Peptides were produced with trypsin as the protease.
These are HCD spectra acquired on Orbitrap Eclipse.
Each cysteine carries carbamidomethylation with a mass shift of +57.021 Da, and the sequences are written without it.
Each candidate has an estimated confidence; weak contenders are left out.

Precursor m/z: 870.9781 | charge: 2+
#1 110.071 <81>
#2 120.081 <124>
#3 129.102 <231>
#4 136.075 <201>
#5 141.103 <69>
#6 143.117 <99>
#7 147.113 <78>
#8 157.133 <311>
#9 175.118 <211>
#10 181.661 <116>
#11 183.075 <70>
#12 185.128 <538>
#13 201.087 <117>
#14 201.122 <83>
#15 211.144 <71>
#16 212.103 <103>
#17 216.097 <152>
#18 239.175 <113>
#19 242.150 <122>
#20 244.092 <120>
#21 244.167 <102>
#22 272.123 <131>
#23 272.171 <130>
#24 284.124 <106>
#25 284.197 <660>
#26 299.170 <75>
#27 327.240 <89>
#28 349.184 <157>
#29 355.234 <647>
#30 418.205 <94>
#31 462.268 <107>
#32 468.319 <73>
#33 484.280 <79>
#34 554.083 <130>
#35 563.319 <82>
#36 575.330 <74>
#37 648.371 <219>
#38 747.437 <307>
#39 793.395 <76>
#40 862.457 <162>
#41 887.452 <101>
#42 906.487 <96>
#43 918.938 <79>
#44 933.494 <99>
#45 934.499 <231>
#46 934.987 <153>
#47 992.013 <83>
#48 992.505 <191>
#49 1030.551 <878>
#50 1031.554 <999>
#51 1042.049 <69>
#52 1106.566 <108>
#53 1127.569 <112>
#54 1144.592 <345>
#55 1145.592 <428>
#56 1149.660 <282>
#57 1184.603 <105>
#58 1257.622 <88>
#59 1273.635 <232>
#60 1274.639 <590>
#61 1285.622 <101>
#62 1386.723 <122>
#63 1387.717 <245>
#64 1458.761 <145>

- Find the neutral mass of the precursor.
  It is 1739.942 Da, since (m/z − 1.00728) × 2 gives that value.

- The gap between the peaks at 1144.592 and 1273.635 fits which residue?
  A difference of 129.043 is observed; it matches glutamate (E), residue mass 129.043.

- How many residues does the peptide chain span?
  17 amino acid residues.

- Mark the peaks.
  m/z 175.118: y1
m/z 349.184: y3
m/z 462.268: y4
m/z 648.371: y6
m/z 747.437: y7
m/z 862.457: y8
m/z 933.494: y9
m/z 1030.551: y10
m/z 1144.592: y11
m/z 1273.635: y12
m/z 1386.723: y13
m/z 185.128: b2
m/z 284.197: b3
m/z 355.234: b4
m/z 468.319: b5
m/z 1127.569: y11-NH3
m/z 157.133: a2
m/z 327.240: a4
m/z 201.122: IS internal
m/z 212.103: NP internal
m/z 216.097: EN-CO internal
m/z 244.092: EN internal
m/z 284.124: PAD internal
m/z 1031.554: y10 13C
m/z 1145.592: y11 13C

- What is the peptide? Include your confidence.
  AIVAIENPADVSVISSR, 0.99

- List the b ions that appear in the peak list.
  b2, b3, b4 and b5.

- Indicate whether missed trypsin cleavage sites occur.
  None were missed.

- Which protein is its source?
  Small ribosomal subunit protein uS2 (Rpsa, P14206), residues 64 to 80.